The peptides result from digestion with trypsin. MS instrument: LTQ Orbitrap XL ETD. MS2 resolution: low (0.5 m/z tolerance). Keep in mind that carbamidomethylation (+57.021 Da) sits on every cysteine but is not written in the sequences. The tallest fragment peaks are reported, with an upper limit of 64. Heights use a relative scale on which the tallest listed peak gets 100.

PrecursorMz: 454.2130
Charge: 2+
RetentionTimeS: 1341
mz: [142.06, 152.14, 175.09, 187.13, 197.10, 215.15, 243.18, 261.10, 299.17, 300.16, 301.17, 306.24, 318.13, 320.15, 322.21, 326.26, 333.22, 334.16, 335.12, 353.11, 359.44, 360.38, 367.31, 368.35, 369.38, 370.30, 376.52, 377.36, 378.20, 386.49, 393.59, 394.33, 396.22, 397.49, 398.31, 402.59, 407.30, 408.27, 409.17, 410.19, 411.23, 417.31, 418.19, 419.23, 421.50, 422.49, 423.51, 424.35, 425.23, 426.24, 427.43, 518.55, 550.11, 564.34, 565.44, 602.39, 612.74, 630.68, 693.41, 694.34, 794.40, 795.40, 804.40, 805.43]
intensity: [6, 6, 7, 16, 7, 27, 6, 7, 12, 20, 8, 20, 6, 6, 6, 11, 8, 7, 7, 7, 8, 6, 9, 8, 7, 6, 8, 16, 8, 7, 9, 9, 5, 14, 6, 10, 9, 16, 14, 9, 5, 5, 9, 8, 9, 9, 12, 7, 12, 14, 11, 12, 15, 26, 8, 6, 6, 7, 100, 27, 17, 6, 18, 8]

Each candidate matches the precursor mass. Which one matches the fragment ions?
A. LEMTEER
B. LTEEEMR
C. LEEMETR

Answer: B
Matched b and y ion counts: 5 for A, 8 for B and 5 for C.

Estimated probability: 95%
Ion assignments: y1 at 175.09, a2 at 187.13, b2-H2O at 197.10, b2 at 215.15, y2 at 306.24, b3-H2O at 326.26, y3-H2O at 417.31, y4 at 564.34, y4 isotope at 565.44, b5 at 602.39, y5 at 693.41, y5 isotope at 694.34, y6 at 794.40, y6 isotope at 795.40